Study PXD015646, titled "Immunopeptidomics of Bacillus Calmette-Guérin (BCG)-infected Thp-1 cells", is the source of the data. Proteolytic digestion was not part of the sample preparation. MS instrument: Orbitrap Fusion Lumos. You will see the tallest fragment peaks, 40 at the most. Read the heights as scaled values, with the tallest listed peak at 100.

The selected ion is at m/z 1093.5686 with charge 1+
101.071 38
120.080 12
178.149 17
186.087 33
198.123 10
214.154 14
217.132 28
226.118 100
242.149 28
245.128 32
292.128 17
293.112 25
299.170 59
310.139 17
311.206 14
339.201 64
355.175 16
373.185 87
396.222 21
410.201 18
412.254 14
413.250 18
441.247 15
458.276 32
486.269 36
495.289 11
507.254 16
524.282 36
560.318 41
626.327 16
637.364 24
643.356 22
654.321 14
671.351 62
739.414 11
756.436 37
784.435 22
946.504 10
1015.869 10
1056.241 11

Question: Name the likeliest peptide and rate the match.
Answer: FPQIGQIQY
Confidence in the match: high, 99%

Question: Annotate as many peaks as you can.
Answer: 310.139 = y2; 946.504 = y8; 245.128 = b2; 373.185 = b3; 486.269 = b4; 671.351 = b6; 784.435 = b7; 292.128 = y2-H2O; 654.321 = b6-NH3; 217.132 = a2; 458.276 = a4; 643.356 = a6; 756.436 = a7; 299.170 = internal-QIG; 339.201 = internal-PQI; 396.222 = internal-PQIG; 412.254 = internal-IGQI; 524.282 = internal-PQIGQ; 637.364 = internal-PQIGQI; 101.071 = Imm-Q; 120.080 = Imm-F

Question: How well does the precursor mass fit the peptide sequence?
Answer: With a calculated m/z of 1093.5677, the error comes to +0.8 ppm.

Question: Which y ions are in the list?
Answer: y2 and y8.

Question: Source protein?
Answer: Sideroflexin-4 (SFXN4, Q6P4A7, Homo sapiens), residues 307 to 315.

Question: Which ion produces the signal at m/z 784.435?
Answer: The ion b7 accounts for m/z 784.435: the first 7 residues (FPQIGQI), charge 1+.